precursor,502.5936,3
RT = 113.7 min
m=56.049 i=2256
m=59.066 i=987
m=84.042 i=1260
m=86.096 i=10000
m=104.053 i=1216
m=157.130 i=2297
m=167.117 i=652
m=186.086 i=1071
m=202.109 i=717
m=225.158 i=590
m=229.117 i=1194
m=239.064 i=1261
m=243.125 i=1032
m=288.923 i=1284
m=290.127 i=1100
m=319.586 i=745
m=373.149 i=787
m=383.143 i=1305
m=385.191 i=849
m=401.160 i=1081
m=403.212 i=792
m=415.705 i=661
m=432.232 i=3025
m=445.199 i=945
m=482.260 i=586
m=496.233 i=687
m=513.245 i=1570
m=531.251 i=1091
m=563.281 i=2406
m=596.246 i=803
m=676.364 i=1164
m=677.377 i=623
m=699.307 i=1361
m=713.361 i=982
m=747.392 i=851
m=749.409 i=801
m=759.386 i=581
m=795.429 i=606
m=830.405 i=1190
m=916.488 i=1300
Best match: QGMTILDALMWAR
Match confidence: 0.99
Molecular formula: C66H108N18O18S2
Theoretical neutral mass: 1504.7530 Da
Explained intensity: 46%
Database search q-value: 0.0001
Taxon: Haloferax mediterranei
Order not shown by the fragments: Q1-G2, M3-I5, L6-D7, W11-R13
Ion assignments: {"86.096": "immonium L/I", "104.053": "immonium M", "186.086": "b2", "229.117": "internal LD", "432.232": "y3", "513.245": "b5-H2O", "531.251": "b5", "563.281": "y4", "676.364": "y5", "747.392": "y6", "830.405": "b8"}

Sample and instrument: Sampled organism(s): Haloferax mediterranei ATCC 33500. Sample conditions: strain: R-4 (ATCC 33500); material: membrane fraction (detergent micelles); genotype: wild type; treatment: anaerobic with 50 mM nitrate (denitrifying); time: 6 days anaerobic incubation; medium: 20% salt water with 0.5% yeast extract; extract: Triton X-100 solubilised membrane proteins; method: reversed-phase peptide LC, positive ESI QTOF, Auto MS/MS. Protein cleavage by trypsin. Fragmentation method: CID.